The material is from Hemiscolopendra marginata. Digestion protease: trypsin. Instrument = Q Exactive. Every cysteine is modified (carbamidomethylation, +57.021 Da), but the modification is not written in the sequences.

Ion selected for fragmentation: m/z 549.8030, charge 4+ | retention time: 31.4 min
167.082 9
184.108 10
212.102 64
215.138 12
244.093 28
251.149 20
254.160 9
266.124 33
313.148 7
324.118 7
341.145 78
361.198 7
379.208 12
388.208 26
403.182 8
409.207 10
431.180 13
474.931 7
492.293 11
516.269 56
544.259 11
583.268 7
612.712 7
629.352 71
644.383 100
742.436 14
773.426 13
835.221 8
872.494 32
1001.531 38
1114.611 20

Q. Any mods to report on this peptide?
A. No, none.

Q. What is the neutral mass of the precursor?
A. Mass (neutral) 2195.183 Da, computed as (m/z − 1.00728) × 4.

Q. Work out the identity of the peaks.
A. 644.383 is y5; 773.426 is y6; 872.494 is y7; 1001.531 is y8; 1114.611 is y9; 251.149 is b2; 388.208 is b3; 516.269 is b4; 629.352 is b5; 742.436 is b6; 184.108 is internal PN-CO; 212.102 is internal PN; 244.093 is internal NE; 254.160 is internal PR; 266.124 is internal HQ; 341.145 is internal PNE; 379.208 is internal HQL; 403.182 is internal HHQ; 492.293 is internal HQLI; 583.268 is internal PNEIE

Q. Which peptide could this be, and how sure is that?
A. LHHQLIPNEIEVEPRFPK (confident)

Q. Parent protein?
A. Scol-GGT (A0A646QER6), residues 506 to 523; the same sequence is also encoded elsewhere (other genes: 2).

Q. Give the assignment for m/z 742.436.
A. The peak at m/z 742.436 is assigned to b6, which represents the first 6 residues (LHHQLI), charge 1+.